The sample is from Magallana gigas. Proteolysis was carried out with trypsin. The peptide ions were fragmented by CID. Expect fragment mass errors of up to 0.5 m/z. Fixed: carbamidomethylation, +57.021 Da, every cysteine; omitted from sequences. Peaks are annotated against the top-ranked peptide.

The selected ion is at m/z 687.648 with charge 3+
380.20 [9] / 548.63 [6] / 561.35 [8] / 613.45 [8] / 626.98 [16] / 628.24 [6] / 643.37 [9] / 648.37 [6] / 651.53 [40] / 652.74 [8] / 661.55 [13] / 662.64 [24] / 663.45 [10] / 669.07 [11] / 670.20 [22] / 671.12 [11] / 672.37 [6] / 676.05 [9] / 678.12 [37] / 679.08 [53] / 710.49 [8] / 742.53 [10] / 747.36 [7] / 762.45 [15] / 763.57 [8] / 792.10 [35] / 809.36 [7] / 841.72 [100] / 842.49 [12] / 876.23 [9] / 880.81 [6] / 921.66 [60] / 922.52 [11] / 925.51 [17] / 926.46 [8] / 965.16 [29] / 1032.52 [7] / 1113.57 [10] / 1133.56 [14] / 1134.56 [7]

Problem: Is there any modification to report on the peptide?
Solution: No.

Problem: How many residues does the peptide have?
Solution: 17 residues long.

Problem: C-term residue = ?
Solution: N, asparagine.

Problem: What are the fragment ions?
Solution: 380.20 = y3; 626.98 = b10^2+; 643.37 = a5; 662.64 = b11^2+; 742.53 = b12^2+; 792.10 = b13^2+; 809.36 = y7; 841.72 = b14^2+; 921.66 = b15^2+; 965.16 = b16^2+

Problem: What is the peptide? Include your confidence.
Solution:
- CHPYIENKPIACVVCSN (near certain)

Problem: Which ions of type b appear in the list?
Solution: b10, b11, b12, b13, b14, b15 and b16.

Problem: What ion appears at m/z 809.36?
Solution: m/z 809.36 is labelled y7, which refers to the last 7 residues (ACVVCSN), charge 1+.